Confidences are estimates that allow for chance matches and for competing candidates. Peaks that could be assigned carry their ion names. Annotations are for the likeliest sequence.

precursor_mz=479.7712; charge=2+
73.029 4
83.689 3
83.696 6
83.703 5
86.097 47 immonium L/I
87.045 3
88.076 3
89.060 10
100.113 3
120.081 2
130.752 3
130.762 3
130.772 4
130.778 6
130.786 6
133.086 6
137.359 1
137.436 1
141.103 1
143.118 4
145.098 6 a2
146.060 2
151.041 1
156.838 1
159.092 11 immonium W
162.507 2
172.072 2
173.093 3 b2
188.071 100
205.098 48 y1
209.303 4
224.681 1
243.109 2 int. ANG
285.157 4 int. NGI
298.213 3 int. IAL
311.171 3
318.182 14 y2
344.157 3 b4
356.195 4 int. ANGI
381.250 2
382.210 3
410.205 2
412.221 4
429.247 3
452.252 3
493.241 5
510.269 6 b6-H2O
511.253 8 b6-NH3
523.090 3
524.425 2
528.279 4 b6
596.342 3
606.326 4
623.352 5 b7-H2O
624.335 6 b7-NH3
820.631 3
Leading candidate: TANGIALLW (very strong)
Formula: C45H71N11O12; Mass error: -0.5 ppm; Intensity explained: 43%; Protein match: Pre-mRNA-processing-splicing factor 8 (PRPF8, Q6P2Q9); Residues: 398-406; Organism: Homo sapiens; Observed mass: 957.528 Da

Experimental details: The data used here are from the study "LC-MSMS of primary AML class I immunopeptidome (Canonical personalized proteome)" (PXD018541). The biological source of the sample is Homo sapiens. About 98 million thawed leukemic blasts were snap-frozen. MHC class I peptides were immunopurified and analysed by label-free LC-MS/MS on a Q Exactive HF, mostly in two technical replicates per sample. Sample details: material: leukemic blasts; clinical group: acute myeloid leukemia; extract: MHC class I peptides. These are peptides measured without any protease digest. The measurements were made on Q Exactive HF.